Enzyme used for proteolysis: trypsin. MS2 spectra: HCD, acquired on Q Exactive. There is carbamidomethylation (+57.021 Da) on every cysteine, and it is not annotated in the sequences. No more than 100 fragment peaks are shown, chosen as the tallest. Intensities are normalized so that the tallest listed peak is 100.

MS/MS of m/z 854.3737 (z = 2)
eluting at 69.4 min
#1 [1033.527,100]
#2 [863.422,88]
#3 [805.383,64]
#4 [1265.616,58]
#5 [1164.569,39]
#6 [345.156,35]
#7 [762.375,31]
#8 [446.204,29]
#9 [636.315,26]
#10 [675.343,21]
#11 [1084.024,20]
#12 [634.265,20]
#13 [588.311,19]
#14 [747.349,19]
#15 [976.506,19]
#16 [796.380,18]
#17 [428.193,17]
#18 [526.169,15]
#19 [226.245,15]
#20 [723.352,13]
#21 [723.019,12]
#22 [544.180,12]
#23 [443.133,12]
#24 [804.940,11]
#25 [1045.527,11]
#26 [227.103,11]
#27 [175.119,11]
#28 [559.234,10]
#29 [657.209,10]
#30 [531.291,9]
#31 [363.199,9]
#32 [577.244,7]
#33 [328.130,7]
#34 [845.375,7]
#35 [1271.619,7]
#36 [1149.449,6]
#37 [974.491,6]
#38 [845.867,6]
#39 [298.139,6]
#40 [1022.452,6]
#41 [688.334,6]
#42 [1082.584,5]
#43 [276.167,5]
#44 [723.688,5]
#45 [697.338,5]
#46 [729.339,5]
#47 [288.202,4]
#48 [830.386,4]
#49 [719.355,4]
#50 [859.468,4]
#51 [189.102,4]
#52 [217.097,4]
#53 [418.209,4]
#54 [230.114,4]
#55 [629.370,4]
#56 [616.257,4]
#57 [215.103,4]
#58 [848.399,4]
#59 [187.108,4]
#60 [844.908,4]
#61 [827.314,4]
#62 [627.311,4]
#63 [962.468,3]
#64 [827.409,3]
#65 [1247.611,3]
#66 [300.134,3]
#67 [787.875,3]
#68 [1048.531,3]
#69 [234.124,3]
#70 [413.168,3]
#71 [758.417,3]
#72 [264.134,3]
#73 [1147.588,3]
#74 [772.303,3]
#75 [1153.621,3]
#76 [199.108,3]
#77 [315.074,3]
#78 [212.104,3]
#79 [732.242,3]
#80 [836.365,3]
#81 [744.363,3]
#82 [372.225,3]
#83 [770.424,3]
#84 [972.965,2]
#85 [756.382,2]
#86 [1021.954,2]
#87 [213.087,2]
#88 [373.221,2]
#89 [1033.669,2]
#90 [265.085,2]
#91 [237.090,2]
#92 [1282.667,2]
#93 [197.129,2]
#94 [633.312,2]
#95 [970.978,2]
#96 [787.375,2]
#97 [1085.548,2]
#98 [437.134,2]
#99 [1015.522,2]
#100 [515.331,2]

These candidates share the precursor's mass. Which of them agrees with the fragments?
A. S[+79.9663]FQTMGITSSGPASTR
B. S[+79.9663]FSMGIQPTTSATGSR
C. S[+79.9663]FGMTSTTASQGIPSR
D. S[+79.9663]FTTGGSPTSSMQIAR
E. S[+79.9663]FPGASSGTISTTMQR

Choice A, S[+79.9663]FQTMGITSSGPASTR.

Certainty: 99%
Fragment matches: y11 1033.53 | y9 863.42 | parent-H3PO4(2+) 805.38 | y13 1265.62 | y12 1164.57 | b3-H3PO4 345.16 | y8 762.38 | b4-H3PO4 446.20 | y7 675.34 | b6-H3PO4 634.27 | y6 588.31 | b7-H3PO4 747.35 | y10 976.51 | b4-H2O 526.17 | b4 544.18 | b3 443.13 | y1 175.12 | b5-H2O 657.21 | y5 531.29 | y3 363.20 | b5-H3PO4 577.24 | parent-H2O(2+) 845.38 | parent-NH3(2+) 845.87 | b10-H3PO4 1022.45 | y14-H2O(2+) 688.33 | y2 276.17 | y14(2+) 697.34 | b2-H3PO4 217.10 | internal QT 230.11 | b8-H3PO4 848.40 | b7-H2O 827.31 | y13-H2O 1247.61 | b2 315.07 | internal QT-H2O 212.10 | b6 732.24 | y8-H2O 744.36 | y13(2+) 633.31 | y11-H2O 1015.52